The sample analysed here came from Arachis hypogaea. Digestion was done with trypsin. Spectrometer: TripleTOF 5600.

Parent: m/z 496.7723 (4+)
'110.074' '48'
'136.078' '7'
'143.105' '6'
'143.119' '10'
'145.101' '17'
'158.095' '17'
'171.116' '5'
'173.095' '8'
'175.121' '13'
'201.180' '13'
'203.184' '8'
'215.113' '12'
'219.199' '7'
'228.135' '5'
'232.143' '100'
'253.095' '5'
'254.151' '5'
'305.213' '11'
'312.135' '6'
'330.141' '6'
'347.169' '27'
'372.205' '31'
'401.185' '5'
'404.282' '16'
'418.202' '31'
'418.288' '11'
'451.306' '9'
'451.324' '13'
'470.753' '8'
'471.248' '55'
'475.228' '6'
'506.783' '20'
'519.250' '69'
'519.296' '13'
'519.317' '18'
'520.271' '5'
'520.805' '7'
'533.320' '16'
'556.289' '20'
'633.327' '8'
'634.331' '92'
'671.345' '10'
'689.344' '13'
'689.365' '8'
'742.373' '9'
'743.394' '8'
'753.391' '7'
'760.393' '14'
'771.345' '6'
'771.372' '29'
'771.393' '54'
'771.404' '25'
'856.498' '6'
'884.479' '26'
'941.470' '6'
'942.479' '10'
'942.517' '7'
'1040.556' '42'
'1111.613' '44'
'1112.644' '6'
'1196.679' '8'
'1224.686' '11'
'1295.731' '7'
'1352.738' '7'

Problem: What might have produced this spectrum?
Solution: [+304.2054]-VDDHIGVAIAGLTADGR (prob. 0.99)

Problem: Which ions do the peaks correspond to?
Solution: y2 at 232.143, b3 at 634.331, y5 at 519.250, b6++ at 471.248, b4 at 771.393, immonium H at 110.074, b8 at 1111.613, b7 at 1040.556, y4 at 418.202, y3 at 347.169, b5 at 884.479, b2 at 519.317, y1-NH3 at 158.095, b1 at 404.282, y8 at 760.393, y1 at 175.121, y2-NH3 at 215.113, intact tag at 305.213, b9 at 1224.686, y7-H2O at 671.345, y8-H2O at 742.373, y13-NH3 at 1196.679, y7 at 689.365, a4 at 743.394, b10 at 1295.731, b4-H2O at 753.391, b11 at 1352.738, y3-NH3 at 330.141, y4-NH3 at 401.185, internal GVA at 228.135, internal DH at 253.095

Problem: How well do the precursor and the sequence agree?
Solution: The theoretical m/z is 496.7746, which gives an error of -4.6 ppm.